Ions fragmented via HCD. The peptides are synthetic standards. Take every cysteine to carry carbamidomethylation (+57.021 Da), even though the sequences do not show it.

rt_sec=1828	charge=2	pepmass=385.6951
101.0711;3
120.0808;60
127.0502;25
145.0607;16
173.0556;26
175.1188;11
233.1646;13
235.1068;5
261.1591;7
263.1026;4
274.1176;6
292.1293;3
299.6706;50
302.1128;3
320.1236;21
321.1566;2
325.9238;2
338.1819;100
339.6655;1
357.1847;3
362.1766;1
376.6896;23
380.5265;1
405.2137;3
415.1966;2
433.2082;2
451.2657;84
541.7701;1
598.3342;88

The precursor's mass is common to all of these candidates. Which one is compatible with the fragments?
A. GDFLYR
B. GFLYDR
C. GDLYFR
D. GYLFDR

Answer: A

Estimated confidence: confident
Assigned peaks: 120.0808 immonium F | 145.0607 a2 | 173.0556 b2 | 175.1188 y1 | 233.1646 int FL-CO | 235.1068 int DF-CO | 261.1591 int FL | 263.1026 int DF | 292.1293 a3 | 299.6706 y4 2+ | 302.1128 b3-H2O | 320.1236 b3 | 321.1566 y2-NH3 | 338.1819 y2 | 357.1847 y5 2+ | 376.6896 prec-H2O 2+ | 405.2137 a4 | 415.1966 b4-H2O | 433.2082 b4 | 451.2657 y3 | 598.3342 y4